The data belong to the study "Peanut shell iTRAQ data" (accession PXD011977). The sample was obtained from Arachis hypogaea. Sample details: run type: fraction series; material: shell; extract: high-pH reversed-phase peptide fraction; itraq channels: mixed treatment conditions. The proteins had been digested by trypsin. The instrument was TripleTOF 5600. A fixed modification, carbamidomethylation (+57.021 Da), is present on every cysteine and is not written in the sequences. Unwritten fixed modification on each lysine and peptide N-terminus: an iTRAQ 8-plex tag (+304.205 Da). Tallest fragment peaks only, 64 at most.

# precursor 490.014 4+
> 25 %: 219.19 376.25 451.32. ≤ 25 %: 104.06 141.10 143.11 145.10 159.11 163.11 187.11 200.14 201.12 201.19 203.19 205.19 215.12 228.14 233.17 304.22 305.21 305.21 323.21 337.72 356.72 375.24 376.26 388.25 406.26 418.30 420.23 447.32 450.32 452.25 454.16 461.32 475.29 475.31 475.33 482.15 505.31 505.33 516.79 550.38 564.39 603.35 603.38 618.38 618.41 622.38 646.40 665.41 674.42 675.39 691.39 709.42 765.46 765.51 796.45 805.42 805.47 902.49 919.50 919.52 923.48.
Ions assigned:
  305.21 tag ion
  376.25 b(1)
  451.32 y(1)
  550.38 y(2)
  603.38 b(3)
  665.41 y(3)
  674.42 b(4)
  796.45 y(4)
  805.47 b(5)
  919.50 b(6)
Top candidate: ALNAMNLEMDVK - secure
Modifications: only the fixed ones
Elemental formula: C70[13C]14H145N21[15N]2O25S2
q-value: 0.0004
Precursor neutral mass: 1956.027 Da